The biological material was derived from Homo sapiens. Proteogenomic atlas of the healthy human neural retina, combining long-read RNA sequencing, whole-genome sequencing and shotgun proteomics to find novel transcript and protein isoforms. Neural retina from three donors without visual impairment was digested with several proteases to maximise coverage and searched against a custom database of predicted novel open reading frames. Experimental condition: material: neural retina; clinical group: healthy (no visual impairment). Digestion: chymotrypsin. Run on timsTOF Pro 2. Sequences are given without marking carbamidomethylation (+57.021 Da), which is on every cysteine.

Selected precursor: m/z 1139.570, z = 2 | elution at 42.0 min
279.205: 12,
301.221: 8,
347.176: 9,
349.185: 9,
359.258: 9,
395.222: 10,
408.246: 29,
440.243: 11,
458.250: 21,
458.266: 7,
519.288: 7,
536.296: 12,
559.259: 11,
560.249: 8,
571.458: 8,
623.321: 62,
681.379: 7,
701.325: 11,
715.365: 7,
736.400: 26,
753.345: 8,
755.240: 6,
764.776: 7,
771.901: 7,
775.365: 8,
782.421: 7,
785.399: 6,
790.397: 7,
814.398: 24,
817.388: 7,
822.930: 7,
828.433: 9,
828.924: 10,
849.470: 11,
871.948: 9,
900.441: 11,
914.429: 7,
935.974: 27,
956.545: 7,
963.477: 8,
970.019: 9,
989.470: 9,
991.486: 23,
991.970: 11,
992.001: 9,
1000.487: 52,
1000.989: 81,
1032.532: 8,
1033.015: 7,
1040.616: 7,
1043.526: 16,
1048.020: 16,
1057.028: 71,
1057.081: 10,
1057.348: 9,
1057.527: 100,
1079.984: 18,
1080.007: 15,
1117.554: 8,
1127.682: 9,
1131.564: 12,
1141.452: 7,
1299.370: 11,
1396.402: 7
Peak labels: {"y6": 623.321, "y7 +L": 736.400, "y8 +L": 849.470, "y20^2": 1032.532, "b7": 701.325, "b8 +L": 814.398, "b14^2": 715.365, "b15^2 +L": 771.901, "b16^2 +L": 828.433, "b17^2 +S": 871.948, "b18^2 +G": 900.441, "b19^2 +A": 935.974, "b20^2 +E": 1000.487, "b21^2 +I": 1057.028, "b20-H2O^2": 991.486, "b20-NH3^2": 991.970, "b21-H2O^2": 1048.020, "internal LKES": 458.266, "b16^2 13C": 828.924, "b20-H2O^2 13C": 992.001, "b20^2 13C": 1000.989, "b21^2 13C": 1057.527}
First choice: VDSQEAALKESGDVLLSGAEIF (firm)
Formula: C99H160N24O37 | Calculated monoisotopic mass: 2277.1376 Da | Share of listed intensity explained: 59% | Backbone bonds with an ion: 11 of 21 | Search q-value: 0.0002 | Source protein: Ketimine reductase mu-crystallin (CRYM, Q14894) | Location: 248-269 | Order not fixed by the main ion series: V1-D2, S3-A7, K9-V14